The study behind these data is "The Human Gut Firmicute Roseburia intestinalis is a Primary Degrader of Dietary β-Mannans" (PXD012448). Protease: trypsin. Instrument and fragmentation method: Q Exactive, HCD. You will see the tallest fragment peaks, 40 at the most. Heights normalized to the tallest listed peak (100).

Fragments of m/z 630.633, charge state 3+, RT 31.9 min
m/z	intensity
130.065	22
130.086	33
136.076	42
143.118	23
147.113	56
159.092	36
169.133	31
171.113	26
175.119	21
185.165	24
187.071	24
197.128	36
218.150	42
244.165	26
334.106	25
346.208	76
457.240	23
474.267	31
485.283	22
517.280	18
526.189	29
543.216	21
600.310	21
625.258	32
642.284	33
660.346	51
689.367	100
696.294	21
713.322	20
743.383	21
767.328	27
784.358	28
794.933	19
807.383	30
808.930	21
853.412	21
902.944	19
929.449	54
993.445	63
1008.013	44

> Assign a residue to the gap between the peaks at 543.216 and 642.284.
Observed 99.068, residue mass 99.068, matched to valine (V).

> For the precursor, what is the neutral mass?
1888.877 Da, found by subtracting 1.00728 from the m/z and multiplying the difference by 3.

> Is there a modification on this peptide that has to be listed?
Yes. Present: oxidation on M13.

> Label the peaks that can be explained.
346.208 is y4, 993.445 is y9, 147.113 is y1, 929.449 is y9-CH4SO, 660.346 is y6, 218.150 is y2, 159.092 is immonium W, 130.086 is y1-NH3, 642.284 is b7, 625.258 is b7-NH3, 474.267 is y5, 807.383 is y7, 526.189 is b6-NH3, 784.358 is b9, 767.328 is b9-NH3, 171.113 is int. VA, 334.106 is int. GEM(ox), 187.071 is int. DA, 457.240 is y5-NH3, 143.118 is int. VA-CO, 696.294 is b8-NH3, 743.383 is y7-CH4SO, 543.216 is b6, 713.322 is b8

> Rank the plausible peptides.
AGNDANVAALGEM(ox)WQGAAK
Est. probability: 0.99

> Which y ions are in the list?
y1, y2, y4, y5, y6, y7 and y9.